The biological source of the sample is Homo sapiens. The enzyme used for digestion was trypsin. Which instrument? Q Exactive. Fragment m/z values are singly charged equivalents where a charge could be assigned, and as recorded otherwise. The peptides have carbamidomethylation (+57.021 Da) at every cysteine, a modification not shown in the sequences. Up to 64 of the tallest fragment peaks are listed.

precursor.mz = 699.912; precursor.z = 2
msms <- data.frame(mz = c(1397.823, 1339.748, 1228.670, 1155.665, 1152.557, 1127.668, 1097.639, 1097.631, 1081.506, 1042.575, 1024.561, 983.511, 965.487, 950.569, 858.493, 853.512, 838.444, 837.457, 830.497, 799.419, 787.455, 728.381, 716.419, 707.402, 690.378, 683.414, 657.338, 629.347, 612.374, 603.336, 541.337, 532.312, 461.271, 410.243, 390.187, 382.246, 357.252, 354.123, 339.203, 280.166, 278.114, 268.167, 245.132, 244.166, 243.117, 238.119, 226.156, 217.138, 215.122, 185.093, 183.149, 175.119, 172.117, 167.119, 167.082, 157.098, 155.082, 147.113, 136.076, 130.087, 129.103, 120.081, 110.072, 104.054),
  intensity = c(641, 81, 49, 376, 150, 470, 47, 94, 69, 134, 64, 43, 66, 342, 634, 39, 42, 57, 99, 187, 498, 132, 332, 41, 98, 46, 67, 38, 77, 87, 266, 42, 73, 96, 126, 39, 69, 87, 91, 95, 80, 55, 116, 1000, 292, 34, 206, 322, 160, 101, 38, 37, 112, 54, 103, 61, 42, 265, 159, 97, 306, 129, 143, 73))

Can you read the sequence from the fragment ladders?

Since the precursor at m/z 699.912 has charge 2+, its neutral mass is 1397.809 Da.

Series: y; read from: C-terminus; start: water plus a proton (19.018):
y1 147.113: +128.095 = K
y2 244.166: +97.053 = P
y3 357.252: +113.086 = L/I
y5 541.337: +184.085 = tentatively P + S, order unknown
y6 612.374: +71.037 = A
y7 683.414: +71.040 = A
y9 853.512: +170.098 = tentatively A + V, or G + L/I, order unknown
y10 950.569: +97.057 = P
y11 1097.639: +147.070 = F
y12 1228.670: +131.031 = M
Remaining mass between the last y ion and MH+: 170.15 = K(+42.05)

b series (read from the N-terminus; start 1.007, a proton):
b 603.336: +602.329 = a gap, left open
b 716.419: +113.083 = L/I
b 787.455: +71.036 = A
b 858.493: +71.038 = A
b 1042.575: +184.082 = tentatively P + S, order unknown
b 1155.665: +113.090 = L/I
From: last b ion; to: whole peptide (MH+ - H2O); difference: 225.14 = tentatively K + P, order unknown

Given the precursor mass, the b ion at 603.336 and the y ion at 853.512 break bonds that are 57.02 apart: G

What the steps support is K(me3)MFPGLAA<gap 184.082>LPK; they leave the rest open. L is written for L/I.

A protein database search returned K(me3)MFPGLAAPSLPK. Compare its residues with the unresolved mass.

PS weighs 184.085, for the gap of 184.082.
The whole peptide comes to 1397.810 Da, against 1397.809 measured.

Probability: 0.85
Peak identities: immonium M (104.054) | immonium F (120.081) | y1-H2O (129.103) | y1-NH3 (130.087) | y1 (147.113) | internal-PG (155.082) | internal-PS-CO (157.098) | internal-PS-H2O (167.082) | internal-PS (185.093) | y2-H2O (226.156) | y2 (244.166) | internal-PGL (268.167) | internal-PGLA (339.203) | y3 (357.252) | internal-PGLAA (410.243) | y5 (541.337) | b5 (603.336) | y6 (612.374) | y7 (683.414) | b6 (716.419) | b7 (787.455) | a8 (830.497) | y9 (853.512) | b8 (858.493) | y10 (950.569) | b10-H2O (1024.561) | b10 (1042.575) | y11 (1097.639) | a11 (1127.668) | b11 (1155.665) | y12 (1228.670)